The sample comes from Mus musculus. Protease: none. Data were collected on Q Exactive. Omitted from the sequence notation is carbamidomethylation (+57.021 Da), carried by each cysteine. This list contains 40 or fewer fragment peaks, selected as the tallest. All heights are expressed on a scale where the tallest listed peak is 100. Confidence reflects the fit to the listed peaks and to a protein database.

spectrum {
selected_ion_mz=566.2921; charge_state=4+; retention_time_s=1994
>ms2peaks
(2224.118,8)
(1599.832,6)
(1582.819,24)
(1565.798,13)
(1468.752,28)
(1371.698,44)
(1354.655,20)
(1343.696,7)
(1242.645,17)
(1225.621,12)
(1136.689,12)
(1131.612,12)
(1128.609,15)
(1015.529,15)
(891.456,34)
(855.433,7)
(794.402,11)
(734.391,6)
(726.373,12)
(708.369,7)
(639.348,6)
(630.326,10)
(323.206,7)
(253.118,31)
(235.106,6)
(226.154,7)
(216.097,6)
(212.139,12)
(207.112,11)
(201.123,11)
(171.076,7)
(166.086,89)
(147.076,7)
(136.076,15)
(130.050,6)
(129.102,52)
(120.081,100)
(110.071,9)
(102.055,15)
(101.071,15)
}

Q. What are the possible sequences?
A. KMLQEKQELNEPPKQSTSF
Estimated confidence: 99%
Other contenders: -

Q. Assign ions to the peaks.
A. Imm-F (120.081), y1 (166.086), b11 (1371.698), y8 (891.456), y2 (253.118), b12 (1468.752), b11-NH3 (1354.655), b10 (1242.645), Imm-Q (101.071), b9 (1128.609), b8 (1015.529), Imm-E (102.055), b13 (1565.798), b10-NH3 (1225.621), y7 (794.402), b5 (630.326), internal-PPK (323.206), internal-PK (226.154), a11 (1343.696), y2-H2O (235.106), internal-QS (216.097), internal-PPKQST (639.348)

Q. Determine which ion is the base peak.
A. It is Imm-F at m/z 120.081: the immonium ion of phenylalanine.

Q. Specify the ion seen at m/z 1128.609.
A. That's b9 at m/z 1128.609, in other words the first 9 residues (KMLQEKQEL), charge 1+.

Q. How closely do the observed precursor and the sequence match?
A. The expected m/z is 566.2913, making the error +1.4 ppm.

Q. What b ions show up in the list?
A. b5, b8, b9, b10, b11, b12 and b13.